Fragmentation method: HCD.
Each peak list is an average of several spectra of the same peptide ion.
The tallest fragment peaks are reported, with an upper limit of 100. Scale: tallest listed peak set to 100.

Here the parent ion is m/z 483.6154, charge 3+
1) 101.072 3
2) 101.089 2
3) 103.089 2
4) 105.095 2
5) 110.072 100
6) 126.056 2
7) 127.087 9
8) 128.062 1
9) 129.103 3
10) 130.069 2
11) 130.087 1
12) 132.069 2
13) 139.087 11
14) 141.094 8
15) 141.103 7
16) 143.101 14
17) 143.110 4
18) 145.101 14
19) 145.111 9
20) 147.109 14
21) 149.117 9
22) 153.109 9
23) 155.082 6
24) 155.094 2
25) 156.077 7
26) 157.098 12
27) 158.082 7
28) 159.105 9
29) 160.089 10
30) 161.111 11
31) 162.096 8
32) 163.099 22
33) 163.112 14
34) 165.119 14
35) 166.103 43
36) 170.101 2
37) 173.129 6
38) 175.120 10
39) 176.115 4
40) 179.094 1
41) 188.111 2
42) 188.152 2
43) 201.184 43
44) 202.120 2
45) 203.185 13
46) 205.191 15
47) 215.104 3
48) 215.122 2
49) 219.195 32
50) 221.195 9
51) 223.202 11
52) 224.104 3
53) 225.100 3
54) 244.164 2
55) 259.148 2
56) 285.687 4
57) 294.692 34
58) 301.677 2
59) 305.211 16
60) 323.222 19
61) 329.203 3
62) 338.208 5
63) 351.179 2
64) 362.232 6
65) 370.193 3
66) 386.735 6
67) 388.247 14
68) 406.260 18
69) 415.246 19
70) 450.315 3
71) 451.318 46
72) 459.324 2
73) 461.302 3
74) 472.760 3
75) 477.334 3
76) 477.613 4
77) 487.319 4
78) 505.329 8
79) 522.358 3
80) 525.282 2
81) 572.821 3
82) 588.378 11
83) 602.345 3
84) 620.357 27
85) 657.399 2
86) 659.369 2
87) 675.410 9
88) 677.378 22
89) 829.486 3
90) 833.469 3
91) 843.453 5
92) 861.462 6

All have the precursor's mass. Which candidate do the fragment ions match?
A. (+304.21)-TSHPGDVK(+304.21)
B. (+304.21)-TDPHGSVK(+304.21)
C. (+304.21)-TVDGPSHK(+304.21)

Candidate C. Matched b and y ion counts: 2 for A, 2 for B and 14 for C.

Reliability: 99%
Fragment annotation:
imm(H) 110.072
y2^2 294.692
intact tag 305.211
y3-H2O^2 329.203
y3^2 338.208
y4^2 386.735
b1 406.260
y5^2 415.246
y1 451.318
y6^2 472.760
a2 477.334
parent-H2O^3 477.613
b2-H2O 487.319
b2 505.329
y2 588.378
b3-H2O 602.345
b3 620.357
y3-H2O 657.399
b4-H2O 659.369
y3 675.410
b4 677.378
y5 829.486
a6 833.469
b6-H2O 843.453
b6 861.462